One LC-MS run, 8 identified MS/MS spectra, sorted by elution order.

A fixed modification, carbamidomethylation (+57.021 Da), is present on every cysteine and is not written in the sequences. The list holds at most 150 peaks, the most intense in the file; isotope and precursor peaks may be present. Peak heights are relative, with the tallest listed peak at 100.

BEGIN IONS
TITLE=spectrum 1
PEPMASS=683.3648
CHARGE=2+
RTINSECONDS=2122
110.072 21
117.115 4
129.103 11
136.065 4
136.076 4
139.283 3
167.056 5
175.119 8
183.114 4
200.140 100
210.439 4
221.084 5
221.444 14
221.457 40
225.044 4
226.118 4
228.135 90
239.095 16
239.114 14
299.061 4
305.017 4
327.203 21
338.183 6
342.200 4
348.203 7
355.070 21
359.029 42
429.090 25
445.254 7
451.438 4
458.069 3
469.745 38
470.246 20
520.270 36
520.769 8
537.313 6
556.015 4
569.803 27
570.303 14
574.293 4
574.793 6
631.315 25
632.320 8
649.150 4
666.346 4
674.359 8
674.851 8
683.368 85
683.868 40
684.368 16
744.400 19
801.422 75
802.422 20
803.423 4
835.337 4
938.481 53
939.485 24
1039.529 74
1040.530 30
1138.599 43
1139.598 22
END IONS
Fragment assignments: y1 +R 175.119, y4 +NGV 445.254, y5 +E 574.293, y6 +G 631.315, y7 +I 744.400, y8 +G 801.422, y9 +H 938.481, y9++ 469.745, y10 +T 1039.529, y10++ 520.270, y11 +V 1138.599, y11++ 569.803, b2 +NI 228.135, b3 +V 327.203, a2 200.140, parent-H2O++ 674.359, parent-NH3++ 674.851, parent++ 683.368, int(TH) 239.114, int(VTH) 338.183, imm. H 110.072, y9++ iso1 470.246, y10++ iso1 520.769, y11++ iso1 570.303, y6 iso1 632.320, parent++ iso1 683.868, parent++ iso2 684.368, y8 iso1 802.422, y8 iso2 803.423, y9 iso1 939.485, y10 iso1 1040.530, y11 iso1 1139.598
Putative peptide: NIVTHGIGENGVR
Certainty: 99%
Next best: nothing close

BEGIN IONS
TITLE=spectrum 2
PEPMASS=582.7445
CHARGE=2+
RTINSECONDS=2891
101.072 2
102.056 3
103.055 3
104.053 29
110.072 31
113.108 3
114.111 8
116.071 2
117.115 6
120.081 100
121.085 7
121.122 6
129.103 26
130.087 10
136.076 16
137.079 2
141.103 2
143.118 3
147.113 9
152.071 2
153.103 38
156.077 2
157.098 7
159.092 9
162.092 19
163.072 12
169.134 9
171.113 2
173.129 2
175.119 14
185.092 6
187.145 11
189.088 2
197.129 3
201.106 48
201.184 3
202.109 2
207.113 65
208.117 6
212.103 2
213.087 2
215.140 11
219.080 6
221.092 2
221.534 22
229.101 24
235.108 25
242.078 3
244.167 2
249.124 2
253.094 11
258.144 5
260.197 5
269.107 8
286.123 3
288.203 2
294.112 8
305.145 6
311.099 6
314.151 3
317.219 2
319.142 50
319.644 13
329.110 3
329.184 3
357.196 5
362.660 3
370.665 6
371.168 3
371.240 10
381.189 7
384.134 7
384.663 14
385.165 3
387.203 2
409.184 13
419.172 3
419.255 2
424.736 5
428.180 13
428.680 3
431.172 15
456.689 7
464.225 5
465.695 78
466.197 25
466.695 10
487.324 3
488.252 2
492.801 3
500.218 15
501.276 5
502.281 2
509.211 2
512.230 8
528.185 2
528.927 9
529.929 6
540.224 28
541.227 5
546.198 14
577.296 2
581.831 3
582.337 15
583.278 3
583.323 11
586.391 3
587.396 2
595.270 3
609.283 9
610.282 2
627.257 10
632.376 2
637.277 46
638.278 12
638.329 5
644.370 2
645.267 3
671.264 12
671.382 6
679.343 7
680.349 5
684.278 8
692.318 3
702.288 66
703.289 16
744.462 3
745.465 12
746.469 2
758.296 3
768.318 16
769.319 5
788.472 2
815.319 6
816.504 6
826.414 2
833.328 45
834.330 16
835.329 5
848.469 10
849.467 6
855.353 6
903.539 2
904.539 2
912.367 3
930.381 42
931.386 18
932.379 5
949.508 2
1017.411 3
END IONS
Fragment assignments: y2 +SG 163.072, y3 +M 294.112, y4 +H 431.172, y5 +D 546.198, y6 +V 645.267, y7 +G 702.288, y8 +M 833.328, y9 +P 930.381, y9++ 465.695, y10 +S 1017.411, y10++ 509.211, b2 +FS 235.108, y5-H2O 528.185, y6-H2O 627.257, y7-H2O 684.278, y8-H2O 815.319, y9-H2O 912.367, y9-H2O++ 456.689, b3-H2O 314.151, a2 207.113, int(GV-CO) 129.103, int(GV) 157.098, int(SP) 185.092, int(PM-CO) 201.106, int(MS) 219.080, int(PM) 229.101, int(DH) 253.094, int(HM) 269.107, int(PMG) 286.123, int(DHM) 384.134, int(GVDH) 409.184, int(PMGVD) 500.218, int(PMGVDH) 637.277, imm. M 104.053, imm. H 110.072, imm. F 120.081, imm. F iso1 121.085, int(PM-CO) iso1 202.109, a2 iso1 208.117, y9++ iso1 466.197, y9++ iso2 466.695, int(PMGVDH) iso1 638.278, y7 iso1 703.289, y8 iso1 834.330, y8 iso2 835.329, y9 iso1 931.386
Putative peptide: FSPMGVDHMSG
Certainty: 99%
Next best: nothing close

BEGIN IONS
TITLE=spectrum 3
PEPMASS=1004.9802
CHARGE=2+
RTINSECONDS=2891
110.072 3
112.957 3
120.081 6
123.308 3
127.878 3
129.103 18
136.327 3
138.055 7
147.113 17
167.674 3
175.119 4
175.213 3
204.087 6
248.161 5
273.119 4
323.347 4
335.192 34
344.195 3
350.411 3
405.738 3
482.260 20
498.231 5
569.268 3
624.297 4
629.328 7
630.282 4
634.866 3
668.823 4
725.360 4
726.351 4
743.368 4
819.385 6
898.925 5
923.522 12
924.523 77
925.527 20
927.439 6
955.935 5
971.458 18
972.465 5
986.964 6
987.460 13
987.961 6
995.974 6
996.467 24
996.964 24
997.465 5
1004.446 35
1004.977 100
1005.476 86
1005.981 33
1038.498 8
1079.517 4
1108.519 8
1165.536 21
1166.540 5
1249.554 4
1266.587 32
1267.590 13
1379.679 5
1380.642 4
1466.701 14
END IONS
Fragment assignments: y1 +K 147.113, y2 +T 248.161, y3 +S 335.192, y4 +F 482.260, y5 +F 629.328, y8 +NNN 971.458, y9 +H 1108.519, y10 +G 1165.536, y12 +LT 1379.679, y13 +S 1466.701, y15++ +GN 819.385, b8 630.282, b9 +L 743.368, b12 +TGH 1038.498, b14 +NN 1266.587, b9-H2O 725.360, b14-NH3 1249.554, a2 129.103, parent-H2O++ 995.974, parent-NH3++ 996.467, parent++ 1004.977, int(GGSA) 273.119, imm. H 110.072, imm. F 120.081, y8 iso1 972.465, parent-NH3++ iso1 996.964, parent-NH3++ iso2 997.465, parent++ iso1 1005.476, parent++ iso2 1005.981, y10 iso1 1166.540, b14 iso1 1267.590
Putative peptide: VGGSAGNSLTGHNNNFFSTK
Certainty: 99%
Next best: nothing close

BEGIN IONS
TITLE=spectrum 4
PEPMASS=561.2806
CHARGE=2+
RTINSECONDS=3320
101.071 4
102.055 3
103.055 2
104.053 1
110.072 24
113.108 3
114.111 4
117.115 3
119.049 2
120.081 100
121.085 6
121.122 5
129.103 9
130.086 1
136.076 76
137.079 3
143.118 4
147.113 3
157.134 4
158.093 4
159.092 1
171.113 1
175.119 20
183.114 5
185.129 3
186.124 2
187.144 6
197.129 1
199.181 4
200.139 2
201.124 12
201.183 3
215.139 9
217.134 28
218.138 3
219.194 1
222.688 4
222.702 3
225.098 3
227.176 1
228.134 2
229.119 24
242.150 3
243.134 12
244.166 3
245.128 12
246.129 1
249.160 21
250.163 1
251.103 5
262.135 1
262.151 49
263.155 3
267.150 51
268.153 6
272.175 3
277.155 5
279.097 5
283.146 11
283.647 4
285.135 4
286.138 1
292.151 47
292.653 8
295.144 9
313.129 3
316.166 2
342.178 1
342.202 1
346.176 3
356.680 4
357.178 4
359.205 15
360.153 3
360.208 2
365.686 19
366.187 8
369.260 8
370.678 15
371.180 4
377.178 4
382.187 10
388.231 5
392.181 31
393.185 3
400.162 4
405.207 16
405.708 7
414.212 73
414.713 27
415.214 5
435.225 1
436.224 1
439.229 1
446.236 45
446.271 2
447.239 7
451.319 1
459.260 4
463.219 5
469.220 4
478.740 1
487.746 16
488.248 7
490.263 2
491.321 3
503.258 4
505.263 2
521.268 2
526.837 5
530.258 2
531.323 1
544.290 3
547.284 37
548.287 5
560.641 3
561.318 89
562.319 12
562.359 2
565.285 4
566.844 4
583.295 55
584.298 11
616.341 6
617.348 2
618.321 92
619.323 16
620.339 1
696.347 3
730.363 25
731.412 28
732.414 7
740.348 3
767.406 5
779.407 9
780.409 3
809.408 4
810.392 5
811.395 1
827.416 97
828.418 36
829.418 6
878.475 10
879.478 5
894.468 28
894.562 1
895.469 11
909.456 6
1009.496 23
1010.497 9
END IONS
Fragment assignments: y1 +R 175.119, y2 +S 262.151, y3 +P 359.205, y4 +S 446.236, y5 +H 583.295, y5++ 292.151, y6 +F 730.363, y6++ 365.686, y7 +P 827.416, y7++ 414.212, y8++ +F 487.746, b2 +FF 295.144, y1-NH3 158.093, y3-NH3 342.178, y5-H2O 565.285, y5-H2O++ 283.146, y6-H2O++ 356.680, y7-H2O 809.408, y7-NH3 810.392, y7-H2O++ 405.207, y8-H2O++ 478.740, a2 267.150, int(FP-CO) 217.134, int(HS) 225.098, int(FP) 245.128, int(FH) 285.135, int(PFH) 382.187, int(PFHS) 469.220, imm. H 110.072, imm. F 120.081, imm. F iso1 121.085, int(FP-CO) iso1 218.138, int(FP) iso1 246.129, y2 iso1 263.155, a2 iso1 268.153, y5-H2O++ iso1 283.647, int(FH) iso1 286.138, y5++ iso1 292.653, y3 iso1 360.208, y6++ iso1 366.187, y7-H2O++ iso1 405.708, y7++ iso1 414.713, y7++ iso2 415.214, y4 iso1 447.239, y8++ iso1 488.248, y5 iso1 584.298, y7-NH3 iso1 811.395, y7 iso1 828.418, y7 iso2 829.418
Putative peptide: FFPFHSPSR
Certainty: 99%
Next best: nothing close

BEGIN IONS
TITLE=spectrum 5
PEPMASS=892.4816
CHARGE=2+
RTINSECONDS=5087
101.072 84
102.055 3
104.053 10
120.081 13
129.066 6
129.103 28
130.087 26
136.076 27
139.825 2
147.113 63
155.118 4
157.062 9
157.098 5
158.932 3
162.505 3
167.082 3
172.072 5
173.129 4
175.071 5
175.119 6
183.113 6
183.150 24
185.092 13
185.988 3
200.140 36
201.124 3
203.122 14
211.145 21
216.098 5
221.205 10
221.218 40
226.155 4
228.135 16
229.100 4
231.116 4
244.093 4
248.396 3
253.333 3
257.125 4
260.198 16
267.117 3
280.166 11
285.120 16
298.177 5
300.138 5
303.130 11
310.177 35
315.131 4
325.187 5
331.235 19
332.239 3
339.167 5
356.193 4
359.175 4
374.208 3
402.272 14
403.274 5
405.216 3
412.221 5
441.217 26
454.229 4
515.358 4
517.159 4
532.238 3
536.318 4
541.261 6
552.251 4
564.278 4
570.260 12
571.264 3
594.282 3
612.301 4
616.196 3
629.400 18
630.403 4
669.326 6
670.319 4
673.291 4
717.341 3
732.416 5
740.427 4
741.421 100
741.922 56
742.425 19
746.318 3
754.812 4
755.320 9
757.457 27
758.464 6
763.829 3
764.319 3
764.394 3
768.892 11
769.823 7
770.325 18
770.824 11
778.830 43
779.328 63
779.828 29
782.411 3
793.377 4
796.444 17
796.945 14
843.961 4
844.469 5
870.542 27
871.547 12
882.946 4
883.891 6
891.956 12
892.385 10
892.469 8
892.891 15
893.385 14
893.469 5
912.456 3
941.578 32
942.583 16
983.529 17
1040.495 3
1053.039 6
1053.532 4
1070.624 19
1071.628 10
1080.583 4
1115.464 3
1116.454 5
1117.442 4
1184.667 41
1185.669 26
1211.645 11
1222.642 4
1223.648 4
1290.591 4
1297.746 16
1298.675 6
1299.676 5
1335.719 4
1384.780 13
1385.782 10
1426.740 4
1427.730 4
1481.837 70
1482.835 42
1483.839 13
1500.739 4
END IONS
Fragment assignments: y1 +K 147.113, y2 +I 260.198, y3 +A 331.235, y4 +A 402.272, y5 +L 515.358, y6 +N 629.400, y7 +Q 757.457, y8 +I 870.542, y9 +A 941.578, y10 +E 1070.624, y11 +N 1184.667, y12 +L 1297.746, y13 +S 1384.780, y14 +P 1481.837, y14++ 741.421, b2 +SS 175.071, b3 +Q 303.130, y1-H2O 129.103, y1-NH3 130.087, y7-NH3 740.427, y14-H2O++ 732.416, y15-H2O++ 796.444, b2-H2O 157.062, b3-H2O 285.120, int(PS-CO) 157.098, int(PS-H2O) 167.082, int(SL-CO) 173.129, int(SL-H2O) 183.113, int(PS) 185.092, int(LN-CO) 200.140, int(SL) 201.124, int(SQ) 216.098, int(LN) 228.135, int(NE) 244.093, int(PSL-H2O) 280.166, int(PSL) 298.177, int(NEA) 315.131, int(IQN) 356.193, int(PSLN) 412.221, int(PSLNE) 541.261, int(PSLNEA) 612.301, imm. Q 101.072, imm. E 102.055, y3 iso1 332.239, y4 iso1 403.274, y6 iso1 630.403, y14++ iso1 741.922, y14++ iso2 742.425, y7 iso1 758.464, y15-H2O++ iso1 796.945, y8 iso1 871.547, y9 iso1 942.583, y10 iso1 1071.628, y11 iso1 1185.669, y13 iso1 1385.782, y14 iso1 1482.835, y14 iso2 1483.839
Putative peptide: SSQPSLNEAIQNLAAIK
Certainty: 99%
Next best: nothing close
Probable second peptide in the scan: MVQQSDLGQYVTFLR, 2+, precursor 892.95. Ions: y1 175.119, b2 231.116, b3 359.175, y4 536.318, y8 983.529, y10 1211.645, y11 1298.675, y12 1426.740

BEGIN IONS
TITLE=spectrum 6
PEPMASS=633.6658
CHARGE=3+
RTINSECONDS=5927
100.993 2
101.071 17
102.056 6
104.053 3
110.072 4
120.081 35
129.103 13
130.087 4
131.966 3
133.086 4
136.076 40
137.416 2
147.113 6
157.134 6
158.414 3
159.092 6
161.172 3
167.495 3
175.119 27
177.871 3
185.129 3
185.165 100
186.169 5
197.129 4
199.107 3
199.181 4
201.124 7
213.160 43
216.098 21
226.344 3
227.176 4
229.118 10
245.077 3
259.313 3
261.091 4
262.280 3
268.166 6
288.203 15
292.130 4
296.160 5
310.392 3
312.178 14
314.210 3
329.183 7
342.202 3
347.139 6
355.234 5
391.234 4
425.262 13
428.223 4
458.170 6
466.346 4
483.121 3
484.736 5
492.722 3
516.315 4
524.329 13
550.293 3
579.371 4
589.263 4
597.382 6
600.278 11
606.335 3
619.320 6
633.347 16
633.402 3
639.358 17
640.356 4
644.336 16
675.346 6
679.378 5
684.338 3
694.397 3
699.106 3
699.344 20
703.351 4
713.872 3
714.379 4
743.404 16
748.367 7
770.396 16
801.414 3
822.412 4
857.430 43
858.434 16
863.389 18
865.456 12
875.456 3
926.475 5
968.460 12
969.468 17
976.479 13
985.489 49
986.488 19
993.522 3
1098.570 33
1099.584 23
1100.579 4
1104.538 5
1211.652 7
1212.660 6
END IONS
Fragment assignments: y1 +R 175.119, y2 +H 312.178, y3 +L 425.262, y4 +V 524.329, y5 +D 639.358, y6 +M 770.396, y7 +S 857.430, y8 +Q 985.489, y9 +L 1098.570, y10 +L 1211.652, y10++ 606.335, y12++ +SQ 713.872, b2 +LV 213.160, b3 +E 342.202, b7 801.414, y8-NH3 968.460, y8-NH3++ 484.736, a2 185.165, a3 314.210, int(LL-CO) 199.181, int(VE-CO) 201.124, int(SQ) 216.098, int(LL) 227.176, int(VE) 229.118, int(EM) 261.091, int(SQL) 329.183, int(MSQ) 347.139, int(QLL) 355.234, imm. Q 101.071, imm. E 102.056, imm. M 104.053, imm. H 110.072, a2 iso1 186.169, y5 iso1 640.356, y12++ iso1 714.379, y7 iso1 858.434, y8 iso1 986.488, y10 iso1 1212.660
Putative peptide: LVEMSQLLQSMDVLHR
Certainty: 99%
Next best: nothing close
Probable second peptide in the scan: HDALYVVGALDEAMELR, 3+, precursor 634.65. Ions: y2 288.203, b5 600.278, y5 619.320, b6 699.344, y6 748.367, y7 863.389, b9 926.475, y8 976.479, y10 1104.538

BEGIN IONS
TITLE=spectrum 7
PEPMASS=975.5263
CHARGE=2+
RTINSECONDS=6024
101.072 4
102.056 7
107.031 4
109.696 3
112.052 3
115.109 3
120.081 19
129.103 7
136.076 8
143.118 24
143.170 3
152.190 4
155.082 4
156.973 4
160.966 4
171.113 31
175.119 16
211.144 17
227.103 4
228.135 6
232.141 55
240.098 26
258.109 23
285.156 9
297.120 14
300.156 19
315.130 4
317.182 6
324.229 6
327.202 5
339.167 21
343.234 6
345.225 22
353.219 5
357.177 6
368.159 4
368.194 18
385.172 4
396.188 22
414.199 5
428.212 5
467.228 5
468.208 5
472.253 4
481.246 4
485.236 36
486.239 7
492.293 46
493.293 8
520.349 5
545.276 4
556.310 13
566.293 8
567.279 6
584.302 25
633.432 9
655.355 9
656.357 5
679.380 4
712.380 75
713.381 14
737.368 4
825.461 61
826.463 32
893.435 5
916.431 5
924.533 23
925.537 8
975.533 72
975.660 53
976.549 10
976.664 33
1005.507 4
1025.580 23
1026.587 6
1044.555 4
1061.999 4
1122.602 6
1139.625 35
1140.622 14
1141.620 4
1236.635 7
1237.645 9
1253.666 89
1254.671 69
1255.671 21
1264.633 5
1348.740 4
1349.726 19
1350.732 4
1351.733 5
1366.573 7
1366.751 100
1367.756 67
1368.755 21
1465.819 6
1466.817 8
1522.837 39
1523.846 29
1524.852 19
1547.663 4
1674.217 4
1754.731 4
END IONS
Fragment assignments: y1 +R 175.119, y2 +G 232.141, y3 +I 345.225, y4 +F 492.293, y5 +Y 655.355, y6 +G 712.380, y7 +L 825.461, y8 +V 924.533, y9 +T 1025.580, y10 +N 1139.625, y11 +N 1253.666, y12 +I 1366.751, y13 +V 1465.819, y14 +G 1522.837, b2 +AV 171.113, b3 +E 300.156, b4 +Q 428.212, b5 +G 485.236, b6 +V 584.302, y10-NH3 1122.602, y11-NH3 1236.635, y12-H2O 1348.740, y12-NH3 1349.726, b5-H2O 467.228, b5-NH3 468.208, b6-H2O 566.293, b6-NH3 567.279, b7-H2O 679.380, a2 143.118, a6 556.310, parent++ 975.533, int(IN) 228.135, int(EQ-H2O) 240.098, int(EQ) 258.109, int(QGV) 285.156, int(EQG-H2O) 297.120, int(EQG) 315.130, int(VIN) 327.202, int(VEQ-H2O) 339.167, int(VEQ) 357.177, int(GYF) 368.159, int(VEQG) 414.199, int(LGYF) 481.246, imm. Q 101.072, imm. E 102.056, imm. F 120.081, imm. Y 136.076, b5 iso1 486.239, y4 iso1 493.293, y5 iso1 656.357, y6 iso1 713.381, y7 iso1 826.463, y8 iso1 925.537, y9 iso1 1026.587, y10 iso1 1140.622, y10 iso2 1141.620, y11-NH3 iso1 1237.645, y11 iso1 1254.671, y11 iso2 1255.671, y12-NH3 iso1 1350.732, y12-NH3 iso2 1351.733, y12 iso1 1367.756, y12 iso2 1368.755, y13 iso1 1466.817, y14 iso1 1523.846, y14 iso2 1524.852
Putative peptide: AVEQGVINNTVLGYFIGR
Certainty: 99%
Next best: nothing close

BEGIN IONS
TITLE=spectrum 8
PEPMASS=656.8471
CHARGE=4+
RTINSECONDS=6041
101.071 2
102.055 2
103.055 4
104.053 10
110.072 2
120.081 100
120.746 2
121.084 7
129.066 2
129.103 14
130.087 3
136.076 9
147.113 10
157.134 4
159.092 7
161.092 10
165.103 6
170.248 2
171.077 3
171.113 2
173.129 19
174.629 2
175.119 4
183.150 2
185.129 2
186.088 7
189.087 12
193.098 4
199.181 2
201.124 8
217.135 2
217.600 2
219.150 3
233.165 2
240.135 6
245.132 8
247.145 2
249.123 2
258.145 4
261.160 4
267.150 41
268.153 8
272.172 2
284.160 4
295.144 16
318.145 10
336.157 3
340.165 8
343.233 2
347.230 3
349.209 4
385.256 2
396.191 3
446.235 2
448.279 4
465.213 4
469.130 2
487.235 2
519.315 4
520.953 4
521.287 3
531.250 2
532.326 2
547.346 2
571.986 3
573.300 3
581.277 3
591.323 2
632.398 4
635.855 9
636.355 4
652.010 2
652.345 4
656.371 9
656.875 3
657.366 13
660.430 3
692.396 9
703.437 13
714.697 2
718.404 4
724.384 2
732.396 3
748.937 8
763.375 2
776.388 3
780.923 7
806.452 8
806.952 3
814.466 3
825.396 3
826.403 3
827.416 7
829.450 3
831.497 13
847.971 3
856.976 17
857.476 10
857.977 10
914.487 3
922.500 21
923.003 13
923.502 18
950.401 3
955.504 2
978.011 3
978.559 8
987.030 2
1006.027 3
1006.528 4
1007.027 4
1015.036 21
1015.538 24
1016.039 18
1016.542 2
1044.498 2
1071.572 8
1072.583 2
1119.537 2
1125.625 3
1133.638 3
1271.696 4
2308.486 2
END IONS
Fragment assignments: y1 +K 147.113, y3 +SL 347.230, y4 +T 448.279, y5 +V 547.346, y6 +L 660.430, y10 1133.638, y11++ +H 635.855, y12++ +I 692.396, y13++ +L 748.937, y14++ +D 806.452, y15++ +T 856.976, y16++ +M 922.500, y18++ +GQ 1015.036, y19++ +I 1071.572, b2 +FF 295.144, b3 +T 396.191, y1-H2O 129.103, y1-NH3 130.087, y15-H2O++ 847.971, y17-NH3++ 978.011, y18-H2O++ 1006.027, b4-H2O 465.213, b7-H2O 763.375, a2 267.150, parent-H2O++++ 652.345, int(TS-CO) 161.092, int(TS-H2O) 171.077, int(IG) 171.113, int(SI-CO) 173.129, int(GQ) 186.088, int(TS) 189.087, int(SI) 201.124, int(EK-H2O) 240.135, int(FT) 249.123, int(EK) 258.145, int(FTS-H2O) 318.145, int(FTS) 336.157, imm. Q 101.071, imm. E 102.055, imm. M 104.053, imm. H 110.072, imm. F 120.081, imm. F iso1 121.084, a2 iso1 268.153, y11++ iso1 636.355, y14++ iso1 806.952, y15++ iso1 857.476, y15++ iso2 857.977, y16++ iso1 923.003, y16++ iso2 923.502, y18-H2O++ iso1 1006.528, y18-H2O++ iso2 1007.027, y18++ iso1 1015.538, y18++ iso2 1016.039, y18++ iso3 1016.542
Putative peptide: FFTSIGQMTDLIHTEKDLVTSLK
Certainty: 99%
Next best: nothing close

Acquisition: Sample source (organism): Homo sapiens. Recorded for this sample: material: kidney tissue; method: LC-MS/MS, Q Exactive HF. Which fragmentation method? HCD.